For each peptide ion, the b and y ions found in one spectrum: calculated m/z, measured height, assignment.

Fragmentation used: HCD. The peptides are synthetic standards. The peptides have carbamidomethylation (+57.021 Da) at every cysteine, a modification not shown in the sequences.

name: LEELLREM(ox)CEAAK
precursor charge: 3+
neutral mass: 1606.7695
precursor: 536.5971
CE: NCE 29
|MZ|Int.|assignment|
|---:|---:|---:|
|147.113|5|y1|
|218.150|2|y2|
|243.134|20|b2|
|289.187|3|y3|
|372.177|3|b3|
|505.723|5|y8^2|
|562.265|12|y9^2|
|618.807|18|y10^2|
|683.329|100|y11^2|
|747.850|57|y12^2|
END

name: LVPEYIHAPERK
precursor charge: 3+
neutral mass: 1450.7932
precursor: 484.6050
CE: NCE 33
|MZ|Int.|assignment|
|---:|---:|---:|
|147.113|1|y1|
|213.160|27|b2|
|265.158|11|y4^2|
|300.677|8|y5^2|
|303.214|6|y2|
|369.206|28|y6^2|
|425.748|7|y7^2|
|432.257|1|y3|
|507.280|28|y8^2|
|529.309|76|y4|
|571.801|30|y9^2|
|600.346|54|y5|
|602.318|5|b5|
|620.328|100|y10^2|
|737.405|71|y6|
|850.489|17|y7|
|1013.553|15|y8|
|1142.595|5|y9|
END

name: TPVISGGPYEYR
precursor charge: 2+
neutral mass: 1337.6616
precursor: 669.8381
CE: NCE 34
|MZ|Int.|assignment|
|---:|---:|---:|
|175.119|13|y1|
|199.108|63|b2|
|298.176|100|b3|
|338.182|32|y2|
|411.260|13|b4|
|467.225|2|y3|
|498.292|3|b5|
|619.314|4|y11^2|
|727.341|7|y5|
|784.362|9|y6|
|841.384|32|y7|
|928.416|94|y8|
|1041.500|60|y9|
|1140.568|22|y10|
|1237.621|2|y11|
END

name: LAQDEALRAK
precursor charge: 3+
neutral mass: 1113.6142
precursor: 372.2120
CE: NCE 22
|MZ|Int.|assignment|
|---:|---:|---:|
|147.113|1|y1|
|185.128|20|b2|
|218.150|1|y2|
|279.690|3|y5^2|
|344.211|4|y6^2|
|374.251|3|y3|
|401.725|14|y7^2|
|428.214|1|b4|
|465.754|60|y8^2|
|484.762|1|b9^2|
|487.335|4|y4|
|501.272|100|y9^2|
|558.372|4|y5|
|687.415|3|y6|
|802.442|6|y7|
END

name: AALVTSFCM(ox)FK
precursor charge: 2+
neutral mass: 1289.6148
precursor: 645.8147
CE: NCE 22
|MZ|Int.|assignment|
|---:|---:|---:|
|143.081|5|b2|
|147.113|3|y1|
|256.166|54|b3|
|294.181|2|y2|
|355.234|31|b4|
|441.217|3|y3|
|456.282|11|b5|
|468.701|4|y7^2|
|518.236|8|y8^2|
|543.314|3|b6|
|574.778|17|y9^2|
|601.247|10|y4|
|610.296|2|y10^2|
|690.382|1|b7|
|748.316|15|y5|
|835.348|35|y6|
|936.395|100|y7|
|1035.464|30|y8|
|1144.517|2|b10|
|1148.548|4|y9|
END

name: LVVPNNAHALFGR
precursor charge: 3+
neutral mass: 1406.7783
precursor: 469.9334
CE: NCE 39
|MZ|Int.|assignment|
|---:|---:|---:|
|175.119|17|y1|
|213.160|100|b2|
|232.140|16|y2|
|312.228|2|b3|
|350.698|27|y6^2|
|379.209|29|y3|
|386.217|8|y7^2|
|443.238|12|y8^2|
|492.293|37|y4|
|500.260|27|y9^2|
|548.786|54|y10^2|
|563.330|81|y5|
|598.320|3|y11^2|
|700.389|61|y6|
|771.426|24|y7|
|885.469|25|y8|
|999.512|23|y9|
|1096.565|8|y10|
END

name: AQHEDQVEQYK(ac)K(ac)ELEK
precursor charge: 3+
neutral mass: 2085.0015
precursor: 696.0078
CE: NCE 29
|MZ|Int.|assignment|
|---:|---:|---:|
|147.113|27|y1|
|200.103|4|b2|
|276.155|21|y2|
|337.162|10|b3|
|355.149|15|b6^2|
|389.239|19|y3|
|404.683|12|b7^2|
|429.750|16|y6^2|
|466.204|10|b4|
|469.204|13|b8^2|
|511.282|29|y7^2|
|518.282|32|y4|
|575.311|8|y8^2|
|581.231|20|b5|
|688.388|89|y5|
|709.290|100|b6|
|808.358|69|b7|
|858.493|72|y6|
|937.401|43|b8|
|1021.556|74|y7|
|1065.460|26|b9|
|1149.615|36|y8|
|1228.523|11|b10|
|1278.658|14|y9|
|1398.628|3|b11|
END